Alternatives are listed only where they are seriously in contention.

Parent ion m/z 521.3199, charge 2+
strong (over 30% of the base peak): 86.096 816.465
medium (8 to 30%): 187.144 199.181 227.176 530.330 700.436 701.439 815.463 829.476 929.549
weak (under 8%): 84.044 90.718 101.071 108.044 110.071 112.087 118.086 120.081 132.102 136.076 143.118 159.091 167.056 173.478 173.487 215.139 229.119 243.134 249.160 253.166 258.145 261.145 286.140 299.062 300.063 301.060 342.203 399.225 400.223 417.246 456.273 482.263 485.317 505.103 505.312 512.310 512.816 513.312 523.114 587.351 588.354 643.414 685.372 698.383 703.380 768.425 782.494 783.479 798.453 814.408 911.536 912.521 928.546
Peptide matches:
1. ILDGIIREL 0.99
Modifications: none | Molecular formula: C47H84N12O14 | Monoisotopic mass: 1040.6230 Da | Explained intensity: 47% | From protein: Bromodomain and WD repeat-containing protein 3 (BRWD3, Q6RI45) | Protein positions: 646-654 | Observed mass: 1040.625 Da | Residues the ladder does not order: none
Identified fragments: 84.044 is imm. E-H2O, 86.096 is imm. L/I, 112.087 is imm. R-NH3, 132.102 is y1+, 199.181 is a2+, 227.176 is b2+, 229.119 is LD internal, 243.134 is y2-H2O+, 261.145 is y2+, 286.140 is LDG internal, 342.203 is b3+, 399.225 is b4+, 400.223 is y3-NH3+, 417.246 is y3+, 512.310 is b5+, 530.330 is y4+, 643.414 is y5+, 700.436 is y6+, 815.463 is y7+, 928.546 is y8+

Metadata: Sample species: Homo sapiens. Recorded for this sample: run type: fraction series; strain: SK-N-MC expressing HLA-A*02:01; material: cells; health: Ewing sarcoma; treatment: interferon gamma; dose: 100 IU/mL; time: 24 h; extract: HLA class I peptides (bb7.2 immunoprecipitation); fraction: 2. Undigested sample; no protease applied. Instrument and fragmentation method: Orbitrap Fusion, HCD.